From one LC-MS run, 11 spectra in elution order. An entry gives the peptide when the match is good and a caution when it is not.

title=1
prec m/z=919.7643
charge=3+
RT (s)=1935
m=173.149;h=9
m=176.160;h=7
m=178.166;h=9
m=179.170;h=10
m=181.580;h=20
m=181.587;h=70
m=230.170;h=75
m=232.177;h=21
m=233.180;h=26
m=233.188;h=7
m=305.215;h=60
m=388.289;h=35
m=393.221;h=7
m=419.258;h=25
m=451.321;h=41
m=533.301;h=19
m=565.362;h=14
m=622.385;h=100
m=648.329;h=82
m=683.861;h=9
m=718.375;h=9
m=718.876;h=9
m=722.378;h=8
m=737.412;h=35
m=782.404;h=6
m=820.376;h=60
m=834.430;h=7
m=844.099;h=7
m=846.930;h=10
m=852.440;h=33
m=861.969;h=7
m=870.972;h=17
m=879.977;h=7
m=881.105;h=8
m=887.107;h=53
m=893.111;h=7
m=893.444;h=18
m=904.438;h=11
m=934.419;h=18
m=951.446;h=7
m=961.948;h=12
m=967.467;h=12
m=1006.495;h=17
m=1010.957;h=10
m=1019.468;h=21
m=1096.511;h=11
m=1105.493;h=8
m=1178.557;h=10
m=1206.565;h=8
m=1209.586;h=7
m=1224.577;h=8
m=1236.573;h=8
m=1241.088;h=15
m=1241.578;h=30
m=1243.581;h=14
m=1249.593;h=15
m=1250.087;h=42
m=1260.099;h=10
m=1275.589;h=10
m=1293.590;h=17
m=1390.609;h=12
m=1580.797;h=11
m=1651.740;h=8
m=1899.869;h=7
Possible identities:
* [+304.2071]-NNDGDNK[+304.2071]S[+79.9663]QEDDDGNK[+304.2071], secure
Monoisotopic mass: 2756.2708 Da
Error: +0.1 ppm
Labelled peaks: y3 (622.385); b3 (648.329); tag ion (305.215); b5 (820.376); precursor-H3PO4^3 (887.107); y1 (451.321); y4 (737.412); y5 (852.440); b1 (419.258); b13-H3PO4^2 (1019.468); b2 (533.301); b6 (934.419); y13-H3PO4^2 (1006.495); y9-H3PO4 (1293.590); y2 (565.362); b12-H3PO4^2 (961.948); y6 (967.467); y7 (1096.511); b11-H3PO4^2 (904.438); b10-H3PO4^2 (846.930); b8-H3PO4^2+i (718.876); b8-H3PO4^2 (718.375); b7^2 (683.861); y8 (1224.577); y8-H2O (1206.565); y5-H2O (834.430); b9-H3PO4^2 (782.404)

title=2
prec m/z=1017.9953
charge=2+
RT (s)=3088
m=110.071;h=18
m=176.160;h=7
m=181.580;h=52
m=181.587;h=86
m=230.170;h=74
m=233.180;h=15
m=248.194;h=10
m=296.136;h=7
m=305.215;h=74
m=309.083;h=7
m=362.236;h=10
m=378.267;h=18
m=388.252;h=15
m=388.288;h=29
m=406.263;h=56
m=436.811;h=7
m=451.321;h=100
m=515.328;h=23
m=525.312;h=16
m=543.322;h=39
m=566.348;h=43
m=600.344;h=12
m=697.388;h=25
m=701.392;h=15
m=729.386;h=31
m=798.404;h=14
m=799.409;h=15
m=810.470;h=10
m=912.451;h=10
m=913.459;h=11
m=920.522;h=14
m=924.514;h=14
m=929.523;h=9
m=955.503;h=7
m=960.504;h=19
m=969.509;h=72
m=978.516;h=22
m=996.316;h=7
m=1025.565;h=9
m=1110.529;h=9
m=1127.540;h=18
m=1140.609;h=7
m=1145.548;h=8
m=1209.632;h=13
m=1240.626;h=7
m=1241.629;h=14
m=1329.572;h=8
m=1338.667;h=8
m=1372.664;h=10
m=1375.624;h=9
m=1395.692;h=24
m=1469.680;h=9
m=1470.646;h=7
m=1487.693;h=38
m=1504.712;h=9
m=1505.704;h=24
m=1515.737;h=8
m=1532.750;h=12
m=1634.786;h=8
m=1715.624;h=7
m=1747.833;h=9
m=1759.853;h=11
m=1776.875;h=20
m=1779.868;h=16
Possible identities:
* [+304.2071]-THGES[+79.9663]NTNLMDK[+304.2071], secure
Monoisotopic mass: 2033.9739 Da
Error: +1.1 ppm
Labelled peaks: y1 (451.321); tag ion (305.215); b1 (406.263); y2 (566.348); b2 (543.322); b4 (729.386); y3 (697.388); a2 (515.328); imm H (110.071); b8-H3PO4 (1127.540); a1 (378.267); b2-H2O (525.312); a4 (701.392); b5-H3PO4 (798.404); y5 (924.514); b3 (600.344); b6-H3PO4+i (913.459); y4 (810.470); b6-H3PO4 (912.451); y6 (1025.565); b9-H3PO4 (1240.626)

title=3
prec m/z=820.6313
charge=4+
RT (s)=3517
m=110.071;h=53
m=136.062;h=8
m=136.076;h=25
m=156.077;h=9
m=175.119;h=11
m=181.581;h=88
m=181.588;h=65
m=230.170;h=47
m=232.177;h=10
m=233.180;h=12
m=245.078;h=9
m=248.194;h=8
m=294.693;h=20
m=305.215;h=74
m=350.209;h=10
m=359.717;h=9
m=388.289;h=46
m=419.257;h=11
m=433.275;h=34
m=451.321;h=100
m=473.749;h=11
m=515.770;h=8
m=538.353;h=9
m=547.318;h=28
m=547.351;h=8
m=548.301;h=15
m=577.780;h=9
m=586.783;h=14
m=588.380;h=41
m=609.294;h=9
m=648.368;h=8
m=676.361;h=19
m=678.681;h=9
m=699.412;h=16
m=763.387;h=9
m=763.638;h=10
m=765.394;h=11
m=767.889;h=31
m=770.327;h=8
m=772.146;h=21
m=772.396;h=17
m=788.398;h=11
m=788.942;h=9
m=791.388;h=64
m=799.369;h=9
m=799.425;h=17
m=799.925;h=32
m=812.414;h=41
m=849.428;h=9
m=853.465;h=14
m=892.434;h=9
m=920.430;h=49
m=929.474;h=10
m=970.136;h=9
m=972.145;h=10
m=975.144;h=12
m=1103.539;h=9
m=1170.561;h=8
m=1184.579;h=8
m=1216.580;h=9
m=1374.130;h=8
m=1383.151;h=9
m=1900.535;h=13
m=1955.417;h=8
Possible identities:
* [+304.2071]-QNEDEIS[+79.9663]NY[+79.9663]ENK[+304.2071]TNDEHK[+304.2071], uncertain
* [+304.2071]-QNEDEIS[+79.9663]NYENK[+304.2071]T[+79.9663]NDEHK[+304.2071], uncertain
* [+304.2071]-QNEDEISNY[+79.9663]ENK[+304.2071]T[+79.9663]NDEHK[+304.2071], outside chance
Labelled peaks (first sequence): y1 (451.321); tag ion (305.215); b4 (791.388); imm H (110.071); b5 (920.430); y2 (588.380); b1 (433.275); b2 (547.318); imm Y (136.076); y2^2 (294.693); b3 (676.361); y3-H2O (699.412); y5^2 (473.749); y5-NH3 (929.474); y3-H2O^2 (350.209); b8-H3PO4 (1216.580); a5 (892.434); a4 (763.387); a3 (648.368)

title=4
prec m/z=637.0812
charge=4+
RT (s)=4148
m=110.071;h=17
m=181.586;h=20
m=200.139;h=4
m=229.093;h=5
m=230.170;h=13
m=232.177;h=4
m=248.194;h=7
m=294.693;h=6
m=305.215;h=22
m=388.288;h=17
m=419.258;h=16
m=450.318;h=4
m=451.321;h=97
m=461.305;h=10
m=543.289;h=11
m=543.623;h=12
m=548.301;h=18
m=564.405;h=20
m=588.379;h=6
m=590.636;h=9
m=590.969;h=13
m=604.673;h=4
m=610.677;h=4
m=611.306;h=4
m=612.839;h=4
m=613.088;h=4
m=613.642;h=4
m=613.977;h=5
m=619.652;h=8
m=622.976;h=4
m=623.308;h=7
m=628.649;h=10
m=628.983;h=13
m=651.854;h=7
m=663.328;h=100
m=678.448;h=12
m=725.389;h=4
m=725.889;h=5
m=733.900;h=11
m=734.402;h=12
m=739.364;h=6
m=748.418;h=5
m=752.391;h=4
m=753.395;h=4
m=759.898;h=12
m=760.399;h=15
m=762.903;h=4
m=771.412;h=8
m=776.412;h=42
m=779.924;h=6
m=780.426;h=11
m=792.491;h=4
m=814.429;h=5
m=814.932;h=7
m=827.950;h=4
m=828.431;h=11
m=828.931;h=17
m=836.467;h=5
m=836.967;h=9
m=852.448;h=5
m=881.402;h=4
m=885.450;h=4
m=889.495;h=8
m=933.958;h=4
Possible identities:
* [+304.2071]-NEDIIQERFS[+79.9663]HNNIK[+304.2071], secure
Monoisotopic mass: 2544.2983 Da
Error: -1.0 ppm
Labelled peaks: b3 (663.328); y1 (451.321); b4 (776.412); tag ion (305.215); y2 (564.405); b2 (548.301); b11-H3PO4^2+i (828.931); imm H (110.071); b1 (419.258); b10-H3PO4^2+i (760.399); y11^3+i (590.969); b10-H3PO4^2 (759.898); y3 (678.448); y10-H3PO4^2+i (780.426); b11-H3PO4^2 (828.431); y11^3 (590.636); y11-H3PO4^2+i (836.967); b5 (889.495); b8^2 (651.854); y10-H3PO4^2 (779.924); internal NN (229.093); y11-H3PO4^2 (836.467); a4 (748.418); b9^2+i (725.889); y4 (792.491); y11^2 (885.450); b9^2 (725.389)

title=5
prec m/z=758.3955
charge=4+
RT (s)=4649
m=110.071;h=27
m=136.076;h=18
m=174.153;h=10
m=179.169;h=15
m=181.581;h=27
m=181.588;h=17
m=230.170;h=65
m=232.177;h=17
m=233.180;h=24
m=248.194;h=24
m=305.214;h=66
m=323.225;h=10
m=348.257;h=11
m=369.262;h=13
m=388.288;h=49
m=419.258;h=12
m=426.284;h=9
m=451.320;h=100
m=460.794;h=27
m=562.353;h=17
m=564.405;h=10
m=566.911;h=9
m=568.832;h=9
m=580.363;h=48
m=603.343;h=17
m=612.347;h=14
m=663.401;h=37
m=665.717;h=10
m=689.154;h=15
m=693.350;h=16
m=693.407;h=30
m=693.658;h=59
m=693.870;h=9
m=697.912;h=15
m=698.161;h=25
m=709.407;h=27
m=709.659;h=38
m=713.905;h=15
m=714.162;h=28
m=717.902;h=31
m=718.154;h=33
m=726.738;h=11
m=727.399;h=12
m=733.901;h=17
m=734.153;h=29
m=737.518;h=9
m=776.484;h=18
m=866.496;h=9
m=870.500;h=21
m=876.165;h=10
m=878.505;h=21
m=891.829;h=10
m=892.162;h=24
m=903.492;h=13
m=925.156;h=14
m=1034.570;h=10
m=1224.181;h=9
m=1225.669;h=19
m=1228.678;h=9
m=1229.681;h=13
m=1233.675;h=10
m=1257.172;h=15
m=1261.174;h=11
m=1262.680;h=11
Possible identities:
* [+304.2071]-K[+304.2071]NS[+79.9663]SES[+79.9663]VK[+304.2071]EEIM[+15.9949]EK[+304.2071], probable
Monoisotopic mass: 3029.5540 Da
Error: -0.4 ppm
Labelled peaks: y1 (451.320); tag ion (305.214); y2 (580.363); y3-CH4SO (663.401); precursor-H3PO4^4+i (734.153); b3-H3PO4^2 (460.794); y4-CH4SO (776.484); y2-H2O (562.353); precursor-H3PO4^4 (733.901); b1^2 (369.262); y3 (727.399); y6-CH4SO (1034.570); b2^2 (426.284); b5-H3PO4^2 (568.832); b1 (737.518)

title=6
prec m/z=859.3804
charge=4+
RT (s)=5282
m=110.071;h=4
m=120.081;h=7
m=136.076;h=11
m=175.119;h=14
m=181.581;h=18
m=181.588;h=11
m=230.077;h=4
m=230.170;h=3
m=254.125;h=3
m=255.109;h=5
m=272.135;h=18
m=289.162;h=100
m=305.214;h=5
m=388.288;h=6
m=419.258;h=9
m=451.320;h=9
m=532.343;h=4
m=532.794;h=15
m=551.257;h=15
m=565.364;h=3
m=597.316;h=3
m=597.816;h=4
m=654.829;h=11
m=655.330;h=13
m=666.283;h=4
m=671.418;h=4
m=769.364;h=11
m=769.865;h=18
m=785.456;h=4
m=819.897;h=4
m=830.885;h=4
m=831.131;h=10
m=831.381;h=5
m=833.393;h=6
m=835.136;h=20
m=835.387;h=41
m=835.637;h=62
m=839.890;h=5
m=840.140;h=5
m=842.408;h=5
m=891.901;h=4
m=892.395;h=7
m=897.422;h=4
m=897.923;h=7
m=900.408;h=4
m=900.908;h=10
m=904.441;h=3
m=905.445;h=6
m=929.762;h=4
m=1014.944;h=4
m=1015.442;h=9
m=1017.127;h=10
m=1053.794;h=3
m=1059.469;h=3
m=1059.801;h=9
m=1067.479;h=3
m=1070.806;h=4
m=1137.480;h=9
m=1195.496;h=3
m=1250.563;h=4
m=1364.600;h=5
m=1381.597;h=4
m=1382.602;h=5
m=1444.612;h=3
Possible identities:
* [+304.2071]-NIRNFDEDNDQQYNVS[+79.9663]FERDFDNR, secure
Monoisotopic mass: 3433.4921 Da
Error: +0.1 ppm
Labelled peaks: y2 (289.162); y2-NH3 (272.135); b10^2+i (769.865); y4 (551.257); b6^2 (532.794); y1 (175.119); b8^2+i (655.330); b10^2 (769.364); imm Y (136.076); b8^2 (654.829); b1 (419.258); y16-H3PO4^2+i (1015.442); imm F (120.081); b12^2+i (897.923); b11^2 (833.393); tag ion (305.214); y5 (666.283); b4-NH3 (785.456); b2 (532.343); y14-H3PO4^2 (900.408); b12^2 (897.422); b7^2+i (597.816); y16-H3PO4^2 (1014.944); b3-NH3 (671.418); b7^2 (597.316)

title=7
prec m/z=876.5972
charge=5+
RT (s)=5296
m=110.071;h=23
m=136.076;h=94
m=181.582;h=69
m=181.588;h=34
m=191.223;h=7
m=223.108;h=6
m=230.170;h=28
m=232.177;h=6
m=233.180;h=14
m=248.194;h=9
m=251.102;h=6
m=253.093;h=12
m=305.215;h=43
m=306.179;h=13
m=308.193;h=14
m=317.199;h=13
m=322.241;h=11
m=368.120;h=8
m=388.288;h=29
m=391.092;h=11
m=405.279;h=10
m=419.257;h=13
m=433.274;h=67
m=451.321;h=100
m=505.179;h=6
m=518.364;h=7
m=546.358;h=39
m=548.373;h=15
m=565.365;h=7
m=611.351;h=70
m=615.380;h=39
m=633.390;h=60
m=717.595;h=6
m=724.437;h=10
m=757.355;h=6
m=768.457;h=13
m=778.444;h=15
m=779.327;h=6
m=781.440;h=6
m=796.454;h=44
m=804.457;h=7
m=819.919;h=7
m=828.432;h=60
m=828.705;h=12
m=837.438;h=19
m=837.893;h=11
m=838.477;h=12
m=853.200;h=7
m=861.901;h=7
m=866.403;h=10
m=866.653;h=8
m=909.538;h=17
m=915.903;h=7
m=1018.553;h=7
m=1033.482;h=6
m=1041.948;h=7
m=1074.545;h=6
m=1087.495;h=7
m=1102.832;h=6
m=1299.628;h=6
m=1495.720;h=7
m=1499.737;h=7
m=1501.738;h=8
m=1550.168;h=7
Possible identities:
* [+304.2071]-QISYLC[+57.0215]DDYDHDHDHDVK[+304.2071]S[+79.9663]NIS[+79.9663]DNLC[+57.0215]K[+304.2071], uncertain
* [+304.2071]-QISYLC[+57.0215]DDY[+79.9663]DHDHDHDVK[+304.2071]SNIS[+79.9663]DNLC[+57.0215]K[+304.2071], outside chance
* [+304.2071]-QISYLC[+57.0215]DDY[+79.9663]DHDHDHDVK[+304.2071]S[+79.9663]NISDNLC[+57.0215]K[+304.2071], outside chance
Labelled peaks (first sequence): y1 (451.321); imm Y (136.076); y2 (611.351); b1 (433.274); b3 (633.390); b4 (796.454); tag ion (305.215); b2 (546.358); b3-H2O (615.380); imm H (110.071); b5 (909.538); b4-H2O (778.444); y2^2 (306.179); a4 (768.457); internal DH (253.093); y4 (838.477); internal C[+57.0215]DD (391.092); a1 (405.279); y3 (724.437); internal DHD (368.120); a2 (518.364); internal SY (251.102); internal DHDH (505.179); b8 (1299.628); internal SY-CO (223.108)

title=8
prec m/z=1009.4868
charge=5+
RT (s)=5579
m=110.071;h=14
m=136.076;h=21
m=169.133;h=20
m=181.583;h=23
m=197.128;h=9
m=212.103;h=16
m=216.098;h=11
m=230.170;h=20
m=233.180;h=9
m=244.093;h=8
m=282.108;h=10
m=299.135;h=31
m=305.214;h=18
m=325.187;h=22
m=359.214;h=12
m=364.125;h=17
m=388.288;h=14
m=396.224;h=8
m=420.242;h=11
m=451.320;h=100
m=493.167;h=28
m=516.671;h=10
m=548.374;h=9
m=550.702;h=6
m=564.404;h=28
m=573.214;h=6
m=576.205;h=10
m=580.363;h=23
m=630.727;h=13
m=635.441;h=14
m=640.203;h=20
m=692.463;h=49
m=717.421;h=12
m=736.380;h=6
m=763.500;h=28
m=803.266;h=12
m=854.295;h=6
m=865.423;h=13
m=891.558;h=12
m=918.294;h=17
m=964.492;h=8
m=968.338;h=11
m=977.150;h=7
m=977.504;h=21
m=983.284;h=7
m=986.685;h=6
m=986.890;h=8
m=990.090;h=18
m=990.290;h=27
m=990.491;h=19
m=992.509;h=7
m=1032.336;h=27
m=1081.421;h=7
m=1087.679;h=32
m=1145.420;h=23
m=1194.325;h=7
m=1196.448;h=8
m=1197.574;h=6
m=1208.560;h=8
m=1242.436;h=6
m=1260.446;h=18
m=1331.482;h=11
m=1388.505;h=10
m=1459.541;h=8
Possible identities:
* [+304.2071]-DSTQEVEDNIK[+304.2071]DS[+79.9663]IEGNK[+304.2071]DDNANISNDDEEHEK[+304.2071], uncertain
* [+304.2071]-DSTQEVEDNIK[+304.2071]DSIEGNK[+304.2071]DDNANIS[+79.9663]NDDEEHEK[+304.2071], outside chance
Labelled peaks (first sequence): y1 (451.320); y2 (580.363); tag ion (305.214); imm H (110.071); b5 (865.423); y3^2 (359.214); y3 (717.421); b1 (420.242); b8 (1208.560); b6 (964.492); b4 (736.380)

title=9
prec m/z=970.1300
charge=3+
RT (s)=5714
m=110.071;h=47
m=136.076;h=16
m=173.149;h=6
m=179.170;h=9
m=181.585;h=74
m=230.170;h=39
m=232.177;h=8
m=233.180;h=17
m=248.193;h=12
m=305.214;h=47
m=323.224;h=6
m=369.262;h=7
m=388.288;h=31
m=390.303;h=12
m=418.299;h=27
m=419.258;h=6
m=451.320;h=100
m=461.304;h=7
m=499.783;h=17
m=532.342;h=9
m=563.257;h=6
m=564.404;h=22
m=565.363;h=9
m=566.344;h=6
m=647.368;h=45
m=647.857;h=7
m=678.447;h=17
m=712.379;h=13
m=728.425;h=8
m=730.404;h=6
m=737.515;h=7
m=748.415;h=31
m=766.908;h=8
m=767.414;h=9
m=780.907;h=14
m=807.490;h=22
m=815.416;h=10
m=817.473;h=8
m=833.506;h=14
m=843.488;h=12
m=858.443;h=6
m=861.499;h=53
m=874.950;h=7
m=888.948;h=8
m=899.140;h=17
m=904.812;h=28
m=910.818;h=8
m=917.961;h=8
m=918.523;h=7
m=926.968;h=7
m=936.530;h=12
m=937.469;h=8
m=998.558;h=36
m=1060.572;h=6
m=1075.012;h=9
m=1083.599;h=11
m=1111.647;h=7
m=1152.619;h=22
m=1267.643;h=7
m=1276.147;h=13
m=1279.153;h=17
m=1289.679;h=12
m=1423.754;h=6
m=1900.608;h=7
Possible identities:
* [+304.2071]-INDTLHIS[+79.9663]NEHS[+79.9663]FEENIK[+304.2071], secure
Monoisotopic mass: 2907.3702 Da
Error: -0.7 ppm
Labelled peaks: y1 (451.320); b5 (861.499); tag ion (305.214); imm H (110.071); b3 (647.368); b6 (998.558); b4 (748.415); b1 (418.299); y2 (564.404); y4 (807.490); y7-H3PO4 (1152.619); y3 (678.447); b6^2 (499.783); a5 (833.506); b11-H3PO4^2 (780.907); b10-H3PO4^2 (712.379); y8-H3PO4 (1289.679); b5-H2O (843.488); y5 (936.530); a1 (390.303); y6 (1083.599); b2 (532.342); precursor-H3PO4^3 (937.469); b7 (1111.647); b9-H3PO4^2 (647.857); y5-H2O (918.523); b10-H3PO4 (1423.754); b4-H2O (730.404)

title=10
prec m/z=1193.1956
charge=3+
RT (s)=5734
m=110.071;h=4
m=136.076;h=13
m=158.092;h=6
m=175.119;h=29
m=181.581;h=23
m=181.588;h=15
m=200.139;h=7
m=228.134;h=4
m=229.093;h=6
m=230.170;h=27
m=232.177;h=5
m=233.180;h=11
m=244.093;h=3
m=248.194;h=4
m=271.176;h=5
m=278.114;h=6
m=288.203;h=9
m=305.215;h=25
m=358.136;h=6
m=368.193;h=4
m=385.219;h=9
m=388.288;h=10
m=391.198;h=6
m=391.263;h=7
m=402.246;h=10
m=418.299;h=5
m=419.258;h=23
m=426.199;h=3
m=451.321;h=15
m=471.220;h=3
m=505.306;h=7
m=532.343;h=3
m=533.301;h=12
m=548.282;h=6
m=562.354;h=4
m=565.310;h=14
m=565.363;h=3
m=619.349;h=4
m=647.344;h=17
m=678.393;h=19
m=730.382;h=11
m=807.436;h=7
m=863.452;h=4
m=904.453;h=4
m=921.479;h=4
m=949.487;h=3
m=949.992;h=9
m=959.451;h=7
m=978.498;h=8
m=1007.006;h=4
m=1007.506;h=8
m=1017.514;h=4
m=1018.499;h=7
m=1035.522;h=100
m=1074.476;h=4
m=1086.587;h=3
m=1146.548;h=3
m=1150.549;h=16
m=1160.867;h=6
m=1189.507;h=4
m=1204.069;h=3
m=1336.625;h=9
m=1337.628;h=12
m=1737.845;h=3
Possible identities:
* [+304.2071]-NNNT[+79.9663]NDDDYDDEK[+304.2071]WDGGNEIYNLR, secure
Monoisotopic mass: 3576.5564 Da
Error: +2.4 ppm
Labelled peaks: y9 (1035.522); y1 (175.119); tag ion (305.215); b1 (419.258); y5 (678.393); b3 (647.344); y10 (1150.549); y4 (565.310); imm Y (136.076); b2 (533.301); y11+i (1337.628); b4-H3PO4 (730.382); y3 (402.246); y3-NH3 (385.219); y2 (288.203); y11 (1336.625); y8 (978.498); y14^2+i (1007.506); y9-NH3 (1018.499); b6-H3PO4 (959.451); a2 (505.306); y6 (807.436); a1 (391.263); internal NL-CO (200.139); internal YN (278.114); y1-NH3 (158.092); internal GGNE (358.136); internal IYN (391.198); internal NN (229.093); y4-NH3 (548.282); y2-NH3 (271.176); a3 (619.349); b7-H3PO4 (1074.476); internal NL (228.134); b8-H3PO4 (1189.507); y9-H2O (1017.514); y7-NH3 (904.453); internal DEK[+304.2071]W (863.452); internal EK[+304.2071] (562.354); y7 (921.479); y14^2 (1007.006); internal NE (244.093); y13^2 (949.487)

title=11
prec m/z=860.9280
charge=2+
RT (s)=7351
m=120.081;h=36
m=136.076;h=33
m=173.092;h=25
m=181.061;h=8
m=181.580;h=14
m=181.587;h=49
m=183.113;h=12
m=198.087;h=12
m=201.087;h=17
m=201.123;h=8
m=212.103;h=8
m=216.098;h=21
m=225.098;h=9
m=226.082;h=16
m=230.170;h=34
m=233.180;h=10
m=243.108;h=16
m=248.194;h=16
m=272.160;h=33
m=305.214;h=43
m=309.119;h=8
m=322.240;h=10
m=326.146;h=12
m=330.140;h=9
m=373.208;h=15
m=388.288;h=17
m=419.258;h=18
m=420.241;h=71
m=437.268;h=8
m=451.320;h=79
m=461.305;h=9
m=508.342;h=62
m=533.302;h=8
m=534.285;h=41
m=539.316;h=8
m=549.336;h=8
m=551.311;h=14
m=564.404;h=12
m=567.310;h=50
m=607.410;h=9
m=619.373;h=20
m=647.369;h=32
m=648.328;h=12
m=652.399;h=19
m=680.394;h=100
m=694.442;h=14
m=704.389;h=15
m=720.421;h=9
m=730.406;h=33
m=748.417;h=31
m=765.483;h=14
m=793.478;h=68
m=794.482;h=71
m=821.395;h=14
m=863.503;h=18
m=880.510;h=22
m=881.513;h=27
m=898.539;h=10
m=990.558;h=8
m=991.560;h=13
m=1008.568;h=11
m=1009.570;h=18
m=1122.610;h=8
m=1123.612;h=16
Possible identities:
* [+304.2071]-DFLLSQNQTVT[+79.9663]A, favoured
* [+304.2071]-DFLLSQNQT[+79.9663]VTA, outside chance
Labelled peaks (first sequence): b3 (680.394); b1 (420.241); b4 (793.478); b2 (567.310); tag ion (305.214); imm F (120.081); y3-H3PO4 (272.160); y2-H3PO4 (173.092); b5 (880.510); a3 (652.399); y4-H3PO4 (373.208); a4 (765.483); b6 (1008.568); internal SQN (330.140); b7 (1122.610); a2 (539.316); b6-H2O (990.558)

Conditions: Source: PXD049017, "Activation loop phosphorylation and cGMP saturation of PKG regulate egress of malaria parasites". Sample: Plasmodium falciparum 3D7. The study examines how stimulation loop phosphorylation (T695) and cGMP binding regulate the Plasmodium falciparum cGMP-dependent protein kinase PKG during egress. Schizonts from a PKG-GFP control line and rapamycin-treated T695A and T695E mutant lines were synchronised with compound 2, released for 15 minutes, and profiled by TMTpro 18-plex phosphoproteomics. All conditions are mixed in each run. Experimental condition: strain: 3D7; material: schizonts; treatment: compound 2 for 2 h then washout for 15 min; extract: phosphopeptides (SMOAC TiO2 and Fe-NTA), high pH reversed-phase fraction; tmt mix: PKG-GFP control, pkg T695A and pkg T695E lines (rapamycin treated), 3 biological x 2 technical replicates; fraction: 4. Protein digestion was performed with trypsin. Fragmentation was carried out by HCD, with Orbitrap Eclipse as the instrument.